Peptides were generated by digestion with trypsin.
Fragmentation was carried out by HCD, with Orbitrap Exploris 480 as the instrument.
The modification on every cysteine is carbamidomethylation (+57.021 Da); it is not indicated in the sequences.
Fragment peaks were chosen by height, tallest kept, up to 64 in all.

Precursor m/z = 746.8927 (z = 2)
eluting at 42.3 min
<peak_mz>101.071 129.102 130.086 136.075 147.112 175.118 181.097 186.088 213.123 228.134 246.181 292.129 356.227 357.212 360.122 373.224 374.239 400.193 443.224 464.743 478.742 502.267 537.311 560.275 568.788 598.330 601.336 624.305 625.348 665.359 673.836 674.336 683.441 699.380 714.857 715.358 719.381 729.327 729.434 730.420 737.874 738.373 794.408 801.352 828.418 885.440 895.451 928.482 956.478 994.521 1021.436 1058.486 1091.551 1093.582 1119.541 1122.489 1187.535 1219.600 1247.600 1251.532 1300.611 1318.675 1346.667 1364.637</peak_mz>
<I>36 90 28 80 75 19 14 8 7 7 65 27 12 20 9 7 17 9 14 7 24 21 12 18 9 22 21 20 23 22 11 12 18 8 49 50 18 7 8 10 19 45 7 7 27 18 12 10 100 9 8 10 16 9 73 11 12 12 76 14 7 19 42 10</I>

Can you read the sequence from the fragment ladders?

The precursor sits at m/z 746.8927 with charge 2+, so the neutral mass is 1491.771 Da.

The y-ion series, read from the C-terminus, with a start of 19.018 (water plus a proton):
y1 147.112: +128.094 = K
y2 246.181: +99.069 = V
y3 374.239: +128.058 = Q
y 665.359: +291.120 = a gap consistent with Q + Y
y 794.408: +129.049 = E
y 895.451: +101.043 = T
y 994.521: +99.070 = V
y 1093.582: +99.061 = V
Delta mass, final y ion to intact peptide (MH+): 399.20 = a gap that this step does not resolve

From the N-terminus, the b series, with one proton (1.007) as its origin:
b 400.193: +399.186 = a gap that this step does not resolve
b 598.330: +198.137 = possibly V + V
b 699.380: +101.050 = T
b 828.418: +129.038 = E
b 885.440: +57.022 = G
b 956.478: +71.038 = A
b 1119.541: +163.063 = Y
b 1247.600: +128.059 = Q
b 1346.667: +99.067 = V
From the final b ion to the whole peptide (MH+ minus water): 128.10 = K

The steps fix <399.186>VVTEGAYQVK, where a mass stands for residues that they leave open.

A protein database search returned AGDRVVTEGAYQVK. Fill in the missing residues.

The gap of 399.186 is AGDR, calculated 399.187.
Total: 1491.768 Da calculated, 1491.771 Da from the precursor.

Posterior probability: 0.99
Interpreted peaks: y1 (147.112); y2 (246.181); y3 (374.239); y6 (665.359); y7 (794.408); y8 (895.451); y9 (994.521); y10 (1093.582); y11++ (625.348); b4 (400.193); b6 (598.330); b7 (699.380); b8 (828.418); b9 (885.440); b9++ (443.224); b10 (956.478); b10++ (478.742); b11 (1119.541); b11++ (560.275); b12 (1247.600); b12++ (624.305); b13 (1346.667); b13++ (673.836); y1-H2O (129.102); y1-NH3 (130.086); y3-H2O (356.227); y3-NH3 (357.212); a2 (101.071); a10 (928.482); a11 (1091.551); a12 (1219.600); a13 (1318.675); precursor-NH3++ (738.373); int(QV) (228.134); int(YQ) (292.129); Imm-Y (136.075); b13++ iso1 (674.336)
Likely also present: KLETGYYTTNM(ox)R (2+, m/z 746.86): y1 (175.118); y6 (801.352); y8 (1021.436); y9 (1122.489); y10 (1251.532)